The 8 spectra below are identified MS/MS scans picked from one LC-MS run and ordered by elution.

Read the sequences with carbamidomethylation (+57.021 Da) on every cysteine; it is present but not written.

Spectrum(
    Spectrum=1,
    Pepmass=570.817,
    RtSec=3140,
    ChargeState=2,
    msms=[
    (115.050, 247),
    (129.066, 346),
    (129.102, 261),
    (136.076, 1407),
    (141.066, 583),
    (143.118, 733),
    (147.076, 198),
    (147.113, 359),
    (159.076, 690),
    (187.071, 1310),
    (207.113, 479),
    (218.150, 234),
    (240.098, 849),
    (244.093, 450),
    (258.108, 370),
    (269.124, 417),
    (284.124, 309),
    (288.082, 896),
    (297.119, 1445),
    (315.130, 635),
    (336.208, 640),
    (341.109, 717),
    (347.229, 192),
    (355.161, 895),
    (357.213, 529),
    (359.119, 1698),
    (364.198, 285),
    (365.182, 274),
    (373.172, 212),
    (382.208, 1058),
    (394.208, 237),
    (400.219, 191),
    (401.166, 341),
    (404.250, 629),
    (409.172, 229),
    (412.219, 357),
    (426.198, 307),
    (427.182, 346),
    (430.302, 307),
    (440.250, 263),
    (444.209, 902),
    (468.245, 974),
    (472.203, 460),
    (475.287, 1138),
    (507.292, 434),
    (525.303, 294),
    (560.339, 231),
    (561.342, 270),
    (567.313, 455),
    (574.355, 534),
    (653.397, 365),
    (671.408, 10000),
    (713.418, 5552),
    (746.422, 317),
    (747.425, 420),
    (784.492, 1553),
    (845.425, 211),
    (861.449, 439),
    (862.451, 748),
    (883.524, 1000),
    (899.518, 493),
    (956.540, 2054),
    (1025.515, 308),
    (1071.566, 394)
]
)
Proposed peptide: EQGIPADAIVK, confident, 99%
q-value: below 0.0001; Residues the ladder does not order: E1-Q2, P5-D7, A8-V10
Marked peaks: {"129.10": "y1-18", "147.11": "y1", "240.10": "b2-18", "258.11": "b2", "284.12": "int. PAD", "297.12": "b3-18", "315.13": "b3", "355.16": "int. PADA", "357.21": "y7^2", "430.30": "y4", "468.25": "int. PADAI", "567.31": "int. PADAIV", "713.42": "y7", "883.52": "y9"}

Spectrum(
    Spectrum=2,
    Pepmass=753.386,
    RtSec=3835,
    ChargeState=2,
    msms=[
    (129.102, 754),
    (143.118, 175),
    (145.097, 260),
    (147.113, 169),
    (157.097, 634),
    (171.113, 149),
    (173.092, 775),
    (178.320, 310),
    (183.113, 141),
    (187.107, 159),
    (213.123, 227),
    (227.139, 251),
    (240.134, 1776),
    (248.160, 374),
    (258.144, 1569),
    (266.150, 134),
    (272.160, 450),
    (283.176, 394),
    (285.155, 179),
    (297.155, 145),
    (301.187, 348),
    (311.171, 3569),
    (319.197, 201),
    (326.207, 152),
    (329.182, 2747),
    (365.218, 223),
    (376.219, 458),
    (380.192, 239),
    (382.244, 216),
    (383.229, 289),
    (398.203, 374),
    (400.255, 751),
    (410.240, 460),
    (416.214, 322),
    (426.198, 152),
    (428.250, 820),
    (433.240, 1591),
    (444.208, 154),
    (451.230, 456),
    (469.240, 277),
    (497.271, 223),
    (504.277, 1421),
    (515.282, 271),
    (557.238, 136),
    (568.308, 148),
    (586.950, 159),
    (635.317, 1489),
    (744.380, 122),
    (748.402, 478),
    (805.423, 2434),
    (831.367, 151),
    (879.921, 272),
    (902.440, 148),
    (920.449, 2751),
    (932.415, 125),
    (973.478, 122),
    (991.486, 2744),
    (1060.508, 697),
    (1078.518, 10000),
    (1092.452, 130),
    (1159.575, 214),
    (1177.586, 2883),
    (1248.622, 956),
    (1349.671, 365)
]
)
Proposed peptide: GVTAVSADGLMAGGATK, confident, 99%
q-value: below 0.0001; Residues the ladder does not order: G1-V2
Marked peaks: {"129.10": "a2", "143.12": "int. AV-28", "145.10": "int. TA-28", "147.11": "y1", "157.10": "b2", "171.11": "int. AV", "173.09": "int. TA", "187.11": "int. VS", "240.13": "b3-18", "248.16": "y2", "258.14": "b3", "272.16": "int. VTA", "301.19": "y3-18", "311.17": "b4-18", "319.20": "y3", "329.18": "b4", "376.22": "y4", "400.26": "a5", "410.24": "b5-18", "416.21": "y5-17", "428.25": "b5", "433.24": "y5", "497.27": "b6-18", "504.28": "y6", "515.28": "b6", "568.31": "b7-18", "635.32": "y7", "744.38": "precursor-18^2", "748.40": "y8", "805.42": "y9", "902.44": "y10-18", "920.45": "y10", "973.48": "y11-18", "991.49": "y11", "1060.51": "y12-18", "1078.52": "y12", "1159.58": "y13-18", "1177.59": "y13", "1248.62": "y14", "1349.67": "y15"}

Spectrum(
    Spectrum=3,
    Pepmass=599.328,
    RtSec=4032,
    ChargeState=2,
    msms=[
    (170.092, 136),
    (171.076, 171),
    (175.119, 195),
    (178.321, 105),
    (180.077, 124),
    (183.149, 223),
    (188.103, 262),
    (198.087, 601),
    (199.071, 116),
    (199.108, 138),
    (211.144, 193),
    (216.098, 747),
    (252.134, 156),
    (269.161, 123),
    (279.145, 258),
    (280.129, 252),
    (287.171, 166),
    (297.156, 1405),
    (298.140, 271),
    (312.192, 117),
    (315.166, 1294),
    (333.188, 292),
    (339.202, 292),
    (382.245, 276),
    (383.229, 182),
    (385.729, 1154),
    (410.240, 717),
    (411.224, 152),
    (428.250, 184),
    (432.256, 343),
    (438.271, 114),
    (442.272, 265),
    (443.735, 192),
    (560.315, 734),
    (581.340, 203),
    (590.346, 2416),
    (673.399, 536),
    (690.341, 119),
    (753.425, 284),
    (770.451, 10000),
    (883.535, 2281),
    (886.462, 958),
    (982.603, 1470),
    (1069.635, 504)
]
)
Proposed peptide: TPIPVLTDADR, fairly confident, 90%
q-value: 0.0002; Residues the ladder does not order: T1-P2, P4-V5, L6-D10
Marked peaks: {"175.12": "y1", "199.11": "b2", "280.13": "y5-18^2", "312.19": "b3", "443.74": "y8^2", "690.34": "y6", "886.46": "y8"}
Likely also present: QSVLPLQVSAR (2+, m/z 599.35): b2 216.10, b3 315.17, y3 333.19, b4 428.25, y4 432.26, y5 560.32, y6 673.40, y7 770.45, y8 883.54, y9 982.60, y10 1069.64

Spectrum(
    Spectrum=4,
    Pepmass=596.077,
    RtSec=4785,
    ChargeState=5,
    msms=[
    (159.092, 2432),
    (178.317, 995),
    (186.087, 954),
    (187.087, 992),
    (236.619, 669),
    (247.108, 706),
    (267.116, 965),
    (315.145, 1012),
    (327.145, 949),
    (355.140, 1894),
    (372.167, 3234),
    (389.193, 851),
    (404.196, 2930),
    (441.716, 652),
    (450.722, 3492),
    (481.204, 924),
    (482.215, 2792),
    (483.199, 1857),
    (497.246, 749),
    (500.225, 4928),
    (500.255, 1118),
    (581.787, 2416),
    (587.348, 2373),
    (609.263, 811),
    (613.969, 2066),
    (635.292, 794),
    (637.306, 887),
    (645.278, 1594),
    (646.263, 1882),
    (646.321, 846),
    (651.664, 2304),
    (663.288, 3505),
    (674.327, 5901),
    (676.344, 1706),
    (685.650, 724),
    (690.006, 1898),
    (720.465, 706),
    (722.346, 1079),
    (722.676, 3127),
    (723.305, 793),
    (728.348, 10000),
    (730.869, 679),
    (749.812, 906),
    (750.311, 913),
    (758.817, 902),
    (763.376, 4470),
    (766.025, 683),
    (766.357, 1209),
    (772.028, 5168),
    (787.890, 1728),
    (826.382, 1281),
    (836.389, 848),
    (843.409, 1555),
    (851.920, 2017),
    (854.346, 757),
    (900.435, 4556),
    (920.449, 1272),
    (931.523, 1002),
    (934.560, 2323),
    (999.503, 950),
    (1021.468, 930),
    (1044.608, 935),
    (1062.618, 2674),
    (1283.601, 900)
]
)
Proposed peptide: QGWQYMDDLHQNIGQYVHSGSKPCK, confident, 99%
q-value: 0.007; Residues the ladder does not order: Q1-G2, G14-Q15, G20-K22, P23-K25
Marked peaks: {"159.09": "W immonium", "186.09": "b2", "315.15": "int. WQ", "355.14": "b3-17", "372.17": "b3", "404.20": "y3", "441.72": "y8-18^2", "450.72": "y8^2", "481.20": "int. DDLH", "482.22": "b4-18", "483.20": "b4-17", "500.23": "b4", "500.26": "y9^2", "581.79": "y10^2", "613.97": "y16^3", "635.29": "a5", "637.31": "y11-17^2", "645.28": "b5-18", "646.26": "b5-17", "651.66": "y17^3", "663.29": "b5", "674.33": "y12^2", "676.34": "y6", "690.01": "y18^3", "728.35": "y19^3", "730.87": "y13^2", "749.81": "b12-18^2", "750.31": "b12-17^2", "758.82": "b12^2", "763.38": "y7", "772.03": "y20^3", "787.89": "y14^2", "826.38": "y21^3", "843.41": "y15-17^2", "851.92": "y15^2", "900.44": "y8", "920.45": "y16^2", "999.50": "y9"}
Likely also present: KQDVIFSLLK (2+, m/z 595.86): y6 720.47, b8 931.52, y8 934.56, b9 1044.61, y9 1062.62

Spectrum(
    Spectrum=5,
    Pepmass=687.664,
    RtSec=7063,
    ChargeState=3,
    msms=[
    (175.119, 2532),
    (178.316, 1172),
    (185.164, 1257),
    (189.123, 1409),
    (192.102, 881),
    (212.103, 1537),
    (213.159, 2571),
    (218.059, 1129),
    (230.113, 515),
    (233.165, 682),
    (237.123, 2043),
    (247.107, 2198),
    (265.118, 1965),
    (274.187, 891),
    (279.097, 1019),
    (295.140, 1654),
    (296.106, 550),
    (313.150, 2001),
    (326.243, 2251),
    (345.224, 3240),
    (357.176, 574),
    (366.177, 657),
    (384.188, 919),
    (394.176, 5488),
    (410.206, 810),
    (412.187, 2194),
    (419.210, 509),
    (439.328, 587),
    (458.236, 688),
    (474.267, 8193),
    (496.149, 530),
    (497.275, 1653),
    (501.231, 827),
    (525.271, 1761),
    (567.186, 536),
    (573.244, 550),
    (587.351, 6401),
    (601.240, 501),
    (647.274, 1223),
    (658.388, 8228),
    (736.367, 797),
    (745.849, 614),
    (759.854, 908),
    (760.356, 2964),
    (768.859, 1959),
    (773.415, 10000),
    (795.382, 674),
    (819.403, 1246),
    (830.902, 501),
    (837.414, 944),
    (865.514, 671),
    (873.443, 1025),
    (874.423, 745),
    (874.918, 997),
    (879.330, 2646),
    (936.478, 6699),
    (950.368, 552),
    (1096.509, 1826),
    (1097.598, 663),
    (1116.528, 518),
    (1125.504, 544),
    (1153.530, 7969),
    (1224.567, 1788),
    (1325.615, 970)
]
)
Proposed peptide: YTFLPNTAGCYDAIEAVR, confident, 99%
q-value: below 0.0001; Residues the ladder does not order: Y1-T2, P5-N6
Marked peaks: {"175.12": "y1", "212.10": "int. PN", "218.06": "int. GC", "230.11": "int. TAG", "237.12": "a2", "247.11": "b2-18", "265.12": "b2", "274.19": "y2", "279.10": "int. YD", "295.14": "int. PNT-18", "313.15": "int. PNT", "345.22": "y3", "384.19": "a3", "394.18": "b3-18", "412.19": "b3", "474.27": "y4", "496.15": "int. GCYD", "497.28": "a4", "525.27": "b4", "587.35": "y5", "601.24": "int. PNTAGC", "658.39": "y6", "736.37": "b6", "759.85": "y14-18^2", "768.86": "y14^2", "773.42": "y7", "819.40": "b7-18", "837.41": "b7", "936.48": "y8", "1096.51": "y9", "1125.50": "b10", "1153.53": "y10", "1224.57": "y11", "1325.62": "y12"}

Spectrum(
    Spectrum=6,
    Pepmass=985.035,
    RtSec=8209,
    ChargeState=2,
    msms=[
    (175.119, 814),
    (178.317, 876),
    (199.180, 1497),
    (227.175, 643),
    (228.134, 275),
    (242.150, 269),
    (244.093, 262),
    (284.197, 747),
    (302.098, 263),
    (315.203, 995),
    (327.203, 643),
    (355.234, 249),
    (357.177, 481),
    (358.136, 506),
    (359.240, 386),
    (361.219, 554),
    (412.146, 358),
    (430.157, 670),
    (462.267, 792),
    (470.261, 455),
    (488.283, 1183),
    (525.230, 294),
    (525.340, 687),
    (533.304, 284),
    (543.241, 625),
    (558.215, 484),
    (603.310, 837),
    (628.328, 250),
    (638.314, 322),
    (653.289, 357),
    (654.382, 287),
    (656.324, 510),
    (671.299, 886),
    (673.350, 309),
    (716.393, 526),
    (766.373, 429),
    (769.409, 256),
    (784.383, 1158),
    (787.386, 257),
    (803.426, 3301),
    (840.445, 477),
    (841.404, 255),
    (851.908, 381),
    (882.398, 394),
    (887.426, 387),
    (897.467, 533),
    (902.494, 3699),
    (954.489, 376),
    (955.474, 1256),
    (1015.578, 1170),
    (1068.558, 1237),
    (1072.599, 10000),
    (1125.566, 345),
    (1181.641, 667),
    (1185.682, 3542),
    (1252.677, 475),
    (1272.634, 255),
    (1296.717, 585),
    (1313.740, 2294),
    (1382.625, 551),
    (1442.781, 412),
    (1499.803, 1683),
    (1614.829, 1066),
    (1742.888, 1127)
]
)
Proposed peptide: LIGADGEQIGIVSIDEALR, confident, 99%
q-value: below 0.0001; Residues the ladder does not order: A17-L18
Marked peaks: {"175.12": "y1", "199.18": "a2", "227.18": "b2", "242.15": "int. QI", "244.09": "int. GAD", "284.20": "b3", "302.10": "int. DGE", "355.23": "b4", "357.18": "int. IGAD", "359.24": "y3", "430.16": "int. DGEQ", "470.26": "b5", "488.28": "y4", "603.31": "y5", "628.33": "a7", "638.31": "b7-18", "656.32": "b7", "716.39": "y6", "766.37": "b8-18", "784.38": "b8", "803.43": "y7", "897.47": "b9", "902.49": "y8", "954.49": "b10", "1015.58": "y9", "1072.60": "y10", "1185.68": "y11", "1296.72": "y12-17", "1313.74": "y12", "1442.78": "y13", "1499.80": "y14", "1614.83": "y15", "1742.89": "y17"}

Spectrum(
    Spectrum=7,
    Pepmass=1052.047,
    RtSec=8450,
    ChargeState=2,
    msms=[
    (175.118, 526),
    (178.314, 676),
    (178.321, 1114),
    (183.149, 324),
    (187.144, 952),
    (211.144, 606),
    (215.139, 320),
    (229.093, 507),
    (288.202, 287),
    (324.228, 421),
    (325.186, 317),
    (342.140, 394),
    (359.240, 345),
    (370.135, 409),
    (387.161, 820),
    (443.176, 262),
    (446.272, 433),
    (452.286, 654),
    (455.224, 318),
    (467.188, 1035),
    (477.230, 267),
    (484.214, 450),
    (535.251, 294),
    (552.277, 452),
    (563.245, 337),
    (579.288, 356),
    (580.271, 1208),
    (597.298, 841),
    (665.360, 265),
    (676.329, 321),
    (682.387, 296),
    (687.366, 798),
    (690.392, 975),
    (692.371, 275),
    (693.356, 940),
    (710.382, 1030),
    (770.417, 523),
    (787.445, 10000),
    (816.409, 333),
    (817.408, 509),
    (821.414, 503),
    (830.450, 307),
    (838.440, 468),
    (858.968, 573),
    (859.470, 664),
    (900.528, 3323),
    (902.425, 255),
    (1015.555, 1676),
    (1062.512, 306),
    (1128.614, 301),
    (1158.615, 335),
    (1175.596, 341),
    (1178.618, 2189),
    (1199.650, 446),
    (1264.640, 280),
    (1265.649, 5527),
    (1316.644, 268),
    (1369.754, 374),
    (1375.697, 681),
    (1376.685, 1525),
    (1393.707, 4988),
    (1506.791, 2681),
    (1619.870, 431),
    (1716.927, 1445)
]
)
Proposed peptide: SANNPLLQSYDLPPFSAIR, confident, 99%
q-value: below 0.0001; Residues the ladder does not order: S1-N4, P14-F15
Marked peaks: {"175.12": "y1", "183.15": "int. PL-28", "211.14": "int. PL", "229.09": "int. NN", "288.20": "y2", "324.23": "int. PLL", "325.19": "int. NPL", "359.24": "y3", "370.14": "b4-17", "387.16": "b4", "446.27": "y4", "452.29": "int. PLLQ", "467.19": "b5-17", "484.21": "b5", "579.29": "b6-18", "580.27": "b6-17", "597.30": "b6", "682.39": "a7", "690.39": "y6", "692.37": "b7-18", "693.36": "b7-17", "710.38": "b7", "770.42": "y7-17", "787.45": "y7", "821.41": "b8-17", "838.44": "b8", "858.97": "y15^2", "859.47": "y15^2 iso1", "900.53": "y8", "1015.56": "y9", "1178.62": "y10", "1265.65": "y11", "1316.64": "b12", "1375.70": "y12-18", "1376.69": "y12-17", "1393.71": "y12", "1506.79": "y13", "1619.87": "y14", "1716.93": "y15"}

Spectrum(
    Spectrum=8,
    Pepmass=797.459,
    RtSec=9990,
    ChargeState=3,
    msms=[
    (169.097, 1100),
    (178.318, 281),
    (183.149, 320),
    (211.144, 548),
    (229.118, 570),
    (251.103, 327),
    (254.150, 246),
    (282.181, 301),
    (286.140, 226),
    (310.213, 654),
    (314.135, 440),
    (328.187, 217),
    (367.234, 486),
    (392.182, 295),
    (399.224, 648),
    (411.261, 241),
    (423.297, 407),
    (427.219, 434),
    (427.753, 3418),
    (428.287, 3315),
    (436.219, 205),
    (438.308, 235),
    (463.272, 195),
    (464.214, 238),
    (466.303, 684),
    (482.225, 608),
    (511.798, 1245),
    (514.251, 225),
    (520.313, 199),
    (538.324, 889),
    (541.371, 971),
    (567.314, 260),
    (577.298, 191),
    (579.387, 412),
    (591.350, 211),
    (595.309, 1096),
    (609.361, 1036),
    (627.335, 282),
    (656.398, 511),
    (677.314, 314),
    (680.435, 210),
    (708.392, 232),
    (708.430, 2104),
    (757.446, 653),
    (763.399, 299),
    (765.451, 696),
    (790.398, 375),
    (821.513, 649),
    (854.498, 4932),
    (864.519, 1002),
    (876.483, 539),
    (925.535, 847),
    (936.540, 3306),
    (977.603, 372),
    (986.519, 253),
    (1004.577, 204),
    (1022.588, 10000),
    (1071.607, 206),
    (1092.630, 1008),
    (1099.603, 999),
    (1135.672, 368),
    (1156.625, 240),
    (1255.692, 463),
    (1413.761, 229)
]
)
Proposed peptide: GVPLVLDAVIDYLPAPTDIPAIK, confident, 99%
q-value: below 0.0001; Residues the ladder does not order: G1-P3, D7-A8, P20-K23
Marked peaks: {"169.10": "int. PA", "183.15": "int. PL-28", "211.14": "int. PL", "229.12": "int. LD", "254.15": "b3", "282.18": "int. LPA", "286.14": "int. DAV", "310.21": "int. VPL", "314.14": "int. PTD", "328.19": "int. VLD", "367.23": "b4", "392.18": "int. IDY", "399.22": "int. VLDA", "411.26": "y4-17", "423.30": "int. PLVL", "427.22": "int. PTDI", "427.75": "y8^2", "428.29": "y4", "438.31": "a5", "463.27": "y9^2", "466.30": "b5", "482.23": "int. PAPTD", "511.80": "y10^2", "538.32": "int. PLVLD", "541.37": "y5", "579.39": "b6", "595.31": "int. PAPTDI", "609.36": "int. PLVLDA", "656.40": "y6", "757.45": "y7", "765.45": "b8", "854.50": "y8", "864.52": "b9", "925.54": "y9", "977.60": "b10", "1004.58": "y10-18", "1022.59": "y10", "1092.63": "b11", "1135.67": "y11", "1255.69": "b12", "1413.76": "y13"}

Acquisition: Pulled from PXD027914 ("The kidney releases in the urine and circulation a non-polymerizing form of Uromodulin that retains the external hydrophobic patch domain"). Sample details: organism: Homo sapiens; method: Orbitrap Fusion Lumos, trypsin digest, EThcD. The protease here was trypsin. Fragmentation mode: HCD.